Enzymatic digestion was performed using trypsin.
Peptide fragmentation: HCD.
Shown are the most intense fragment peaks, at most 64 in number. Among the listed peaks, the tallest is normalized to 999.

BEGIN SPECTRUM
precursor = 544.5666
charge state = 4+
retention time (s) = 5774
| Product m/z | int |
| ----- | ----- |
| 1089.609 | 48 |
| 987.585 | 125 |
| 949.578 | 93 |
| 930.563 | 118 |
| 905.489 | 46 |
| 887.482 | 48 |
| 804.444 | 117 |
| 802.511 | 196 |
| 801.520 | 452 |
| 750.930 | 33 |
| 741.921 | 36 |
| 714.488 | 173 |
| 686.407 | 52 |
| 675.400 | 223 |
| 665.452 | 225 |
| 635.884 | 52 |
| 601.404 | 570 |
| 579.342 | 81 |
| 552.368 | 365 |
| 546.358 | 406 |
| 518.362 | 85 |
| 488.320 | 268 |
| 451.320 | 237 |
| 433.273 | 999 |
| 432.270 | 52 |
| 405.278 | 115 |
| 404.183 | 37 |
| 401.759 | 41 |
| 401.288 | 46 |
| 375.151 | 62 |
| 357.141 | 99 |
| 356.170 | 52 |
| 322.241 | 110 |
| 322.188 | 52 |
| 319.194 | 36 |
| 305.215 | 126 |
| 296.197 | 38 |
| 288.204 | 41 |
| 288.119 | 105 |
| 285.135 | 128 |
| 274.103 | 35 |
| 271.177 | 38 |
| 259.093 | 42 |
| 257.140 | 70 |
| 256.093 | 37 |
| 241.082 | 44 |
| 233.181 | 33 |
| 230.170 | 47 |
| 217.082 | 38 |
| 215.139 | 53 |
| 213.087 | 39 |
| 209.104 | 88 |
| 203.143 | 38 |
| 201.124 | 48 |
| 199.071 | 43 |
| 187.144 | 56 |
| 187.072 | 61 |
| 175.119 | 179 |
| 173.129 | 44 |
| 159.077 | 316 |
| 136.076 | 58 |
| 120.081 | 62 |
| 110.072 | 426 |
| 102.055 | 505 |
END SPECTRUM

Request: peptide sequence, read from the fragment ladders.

The precursor's neutral mass is 2174.237 Da, given m/z 544.5666 and charge 4+.

With water plus a proton (19.018) as the starting point, the y ladder from the C-terminus reads:
y1 451.320: +432.302 = K(+304.21)
y2 552.368: +101.048 = T
y3 665.452: +113.084 = L/I
y4 802.511: +137.059 = H
y5 949.578: +147.067 = F
Subtracting the last y ion from MH+: 1225.67 = a gap, not read here

In the b series, reading runs from the N-terminus and begins at a proton (1.007):
b1 433.273: +432.266 = Q with the terminal +304.21
b2 546.358: +113.085 = L/I
b3 675.400: +129.042 = E
b4 804.444: +129.044 = E
b5 905.489: +101.045 = T
b7 1089.609: +184.120 = perhaps A + L/I (order unknown)

From b 1089.609, y 949.578 and the neutral mass: 137.06 = H

These singly charged ions give only part of the sequence: [TMTpro]-QLEET{184.120}HFHLTK[TMTpro]. Read L as L or I.

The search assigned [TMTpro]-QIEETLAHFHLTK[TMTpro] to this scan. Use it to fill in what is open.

LA accounts for the 184.120 gap (calc. 184.121).
The peptide's calculated mass is 2174.234 Da.

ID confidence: 0.99
Ions assigned: 433.273 -> b1, 102.055 -> imm. E, 110.072 -> imm. H, 546.358 -> b2, 552.368 -> y2, 451.320 -> y1, 665.452 -> y3, 675.400 -> b3, 802.511 -> y4, 285.135 -> int HF, 305.215 -> whole tag, 804.444 -> b4, 405.278 -> a1, 949.578 -> y5, 209.104 -> int AH, 518.362 -> a2, 579.342 -> y7^2, 257.140 -> int HF-CO, 120.081 -> imm. F, 187.144 -> int TL-CO, 215.139 -> int TL, 686.407 -> y9^2, 635.884 -> y8^2, 356.170 -> int AHF, 322.188 -> int LAH, 1089.609 -> b7, 887.482 -> b5-H2O, 905.489 -> b5, 241.082 -> int EE-H2O, 259.093 -> int EE, 401.759 -> y4^2, 741.921 -> y10-H2O^2, 750.930 -> y10^2